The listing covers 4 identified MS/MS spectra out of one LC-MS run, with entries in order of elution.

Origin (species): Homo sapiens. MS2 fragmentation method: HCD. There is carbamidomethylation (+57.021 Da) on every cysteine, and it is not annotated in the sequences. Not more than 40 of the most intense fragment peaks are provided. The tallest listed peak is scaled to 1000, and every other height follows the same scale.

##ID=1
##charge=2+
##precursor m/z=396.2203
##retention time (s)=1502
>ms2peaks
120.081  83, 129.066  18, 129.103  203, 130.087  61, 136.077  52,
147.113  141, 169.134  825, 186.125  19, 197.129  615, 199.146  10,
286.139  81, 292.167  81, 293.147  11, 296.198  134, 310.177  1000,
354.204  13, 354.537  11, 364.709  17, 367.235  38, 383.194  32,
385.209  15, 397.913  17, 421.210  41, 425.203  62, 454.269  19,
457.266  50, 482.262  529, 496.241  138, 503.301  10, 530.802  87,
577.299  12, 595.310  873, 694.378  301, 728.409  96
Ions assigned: 147.113: y1 | 310.177: y2 | 425.203: y3 | 496.241: y4 | 595.310: y5 | 694.378: y6 | 197.129: b2 | 296.198: b3 | 367.235: b4 | 482.262: b5 | 129.103: y1-H2O | 130.087: y1-NH3 | 292.167: y2-H2O | 293.147: y2-NH3 | 577.299: y5-H2O | 169.134: a2 | 454.269: a5 | 199.146: int(VV) | 286.139: int(VAD) | 385.209: int(VVAD) | 136.077: Imm-Y
Matches:
* PVVADYK (almost certain)
Modifications: none; Molecular formula: C37H58N8O11; Protein match: Peroxisome proliferator-activated receptor gamma (PPARG, P37231); Order not fixed by the main ion series: none

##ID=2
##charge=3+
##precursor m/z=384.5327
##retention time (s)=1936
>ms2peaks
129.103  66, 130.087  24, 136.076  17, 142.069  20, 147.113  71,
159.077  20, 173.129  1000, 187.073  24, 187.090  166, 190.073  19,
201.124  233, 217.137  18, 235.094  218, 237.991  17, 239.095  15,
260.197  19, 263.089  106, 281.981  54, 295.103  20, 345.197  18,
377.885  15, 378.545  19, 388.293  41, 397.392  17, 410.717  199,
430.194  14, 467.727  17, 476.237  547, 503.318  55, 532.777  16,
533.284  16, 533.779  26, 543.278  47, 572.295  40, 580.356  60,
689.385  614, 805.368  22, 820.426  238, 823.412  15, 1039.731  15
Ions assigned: 147.113: y1 | 260.197: y2 | 388.293: y3 | 503.318: y4 | 689.385: y6 | 345.197: y6++ | 820.426: y7 | 410.717: y7++ | 476.237: y8++ | 532.777: y9++ | 201.124: b2 | 129.103: y1-H2O | 130.087: y1-NH3 | 467.727: y8-NH3++ | 173.129: a2 | 159.077: int(GE-CO) | 187.073: int(GE) | 235.094: int(MM-CO) | 263.089: int(MM) | 430.194: int(GEDK) | 533.284: y9++ M+1
Matches:
* SLMMGEDKIK (almost certain)
Modifications: none; Molecular formula: C48H86N12O16S2; Protein match: Peroxisome proliferator-activated receptor gamma (PPARG, P37231); Order not fixed by the main ion series: G5-E6

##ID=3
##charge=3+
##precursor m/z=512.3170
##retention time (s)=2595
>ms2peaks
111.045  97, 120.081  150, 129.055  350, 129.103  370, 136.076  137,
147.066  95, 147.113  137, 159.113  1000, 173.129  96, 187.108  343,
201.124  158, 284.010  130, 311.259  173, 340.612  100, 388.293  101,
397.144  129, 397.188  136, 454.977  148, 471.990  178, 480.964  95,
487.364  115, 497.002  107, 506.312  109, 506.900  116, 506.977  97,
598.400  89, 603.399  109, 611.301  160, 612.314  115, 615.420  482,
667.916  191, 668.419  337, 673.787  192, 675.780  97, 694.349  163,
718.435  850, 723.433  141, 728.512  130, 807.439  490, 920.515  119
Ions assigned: 147.113: y1 | 388.293: y3 | 487.364: y4 | 615.420: y5 | 728.512: y6 | 603.399: y10++ | 667.916: y11++ | 718.435: y12++ | 201.124: b2 | 694.349: b6 | 807.439: b7 | 920.515: b8 | 129.103: y1-H2O | 598.400: y5-NH3 | 173.129: a2 | 506.312: parent-H2O+++
Matches:
* VTEHVQLLQVIKK (almost certain)
Modifications: none; Molecular formula: C70H123N19O19; Protein match: Peroxisome proliferator-activated receptor gamma (PPARG, P37231); Order not fixed by the main ion series: H4-Q6, I11-K12

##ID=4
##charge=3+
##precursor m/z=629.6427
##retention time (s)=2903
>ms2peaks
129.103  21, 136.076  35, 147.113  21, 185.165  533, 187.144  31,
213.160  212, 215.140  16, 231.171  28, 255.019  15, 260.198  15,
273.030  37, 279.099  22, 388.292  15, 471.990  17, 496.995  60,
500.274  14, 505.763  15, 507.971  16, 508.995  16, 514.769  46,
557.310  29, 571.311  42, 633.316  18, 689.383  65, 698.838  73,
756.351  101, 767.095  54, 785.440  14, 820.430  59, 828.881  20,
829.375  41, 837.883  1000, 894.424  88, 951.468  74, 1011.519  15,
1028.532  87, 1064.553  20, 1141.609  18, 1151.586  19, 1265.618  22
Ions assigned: 147.113: y1 | 260.198: y2 | 388.292: y3 | 689.383: y6 | 820.430: y7 | 951.468: y8 | 1064.553: y9 | 1151.586: y10 | 1265.618: y11 | 633.316: y11++ | 698.838: y12++ | 756.351: y13++ | 837.883: y14++ | 894.424: y15++ | 213.160: b2 | 129.103: y1-H2O | 828.881: y14-H2O++ | 829.375: y14-NH3++ | 185.165: a2 | 279.099: int(YD) | 136.076: Imm-Y
Matches:
* VIYDMNSLMMGEDKIK (almost certain)
Modifications: none; Molecular formula: C81H135N19O26S3; Protein match: Peroxisome proliferator-activated receptor gamma (PPARG, P37231); Order not fixed by the main ion series: G11-D13